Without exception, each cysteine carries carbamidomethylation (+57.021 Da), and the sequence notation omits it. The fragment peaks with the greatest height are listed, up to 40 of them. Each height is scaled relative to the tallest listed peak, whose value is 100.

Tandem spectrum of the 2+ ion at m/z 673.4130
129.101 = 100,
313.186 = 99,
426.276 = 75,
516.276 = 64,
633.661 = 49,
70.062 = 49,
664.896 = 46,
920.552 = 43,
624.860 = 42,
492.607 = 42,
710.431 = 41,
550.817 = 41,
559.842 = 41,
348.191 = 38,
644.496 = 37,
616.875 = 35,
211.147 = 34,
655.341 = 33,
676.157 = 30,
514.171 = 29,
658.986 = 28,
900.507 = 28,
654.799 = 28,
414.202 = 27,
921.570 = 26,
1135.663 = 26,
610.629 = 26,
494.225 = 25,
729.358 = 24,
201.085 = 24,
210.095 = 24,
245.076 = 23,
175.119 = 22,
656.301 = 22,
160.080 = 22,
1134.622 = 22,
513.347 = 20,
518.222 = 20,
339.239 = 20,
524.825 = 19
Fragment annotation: 710.431 -> y7 | 920.552 -> y9 +PL | 524.825 -> y10^2+ +K | 1135.663 -> y11 +S | 616.875 -> y12^2+ +P | 211.147 -> b2 +LP | 426.276 -> b4 +SK | 550.817 -> b11^2+ | 129.101 -> y1-H2O | 559.842 -> y11-NH3^2+ | 664.896 -> precursor-NH3^2+ | 313.186 -> int(PSK) | 339.239 -> int(KPL) | 70.062 -> imm(P)
Possible sequences:
- LPSKPLPPAQAVK (firm)
PTMs: none
Precursor error: -1.1 ppm
Bond coverage: 6 of 12
Source protein: Hyaluronan/mRNA-binding protein domain-containing protein (L484_024026, W9RPW5)
Measured neutral mass: 1344.811 Da
Residues the ladder does not order: P5-L6, P7-A11, V12-K13

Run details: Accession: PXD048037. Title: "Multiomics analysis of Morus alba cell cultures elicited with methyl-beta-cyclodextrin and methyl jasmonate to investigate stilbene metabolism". Material from Morus alba was analysed. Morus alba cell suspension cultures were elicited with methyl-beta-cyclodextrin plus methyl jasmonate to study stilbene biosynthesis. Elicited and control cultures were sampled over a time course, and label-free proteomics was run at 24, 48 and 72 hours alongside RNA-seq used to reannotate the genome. Sample details: material: suspension culture cells; extract: total protein, phenol extraction, tryptic digest. The digestion used trypsin. Mass spectrometer: 6550 iFunnel Q-TOF LC/MS. Fragmentation method: CID.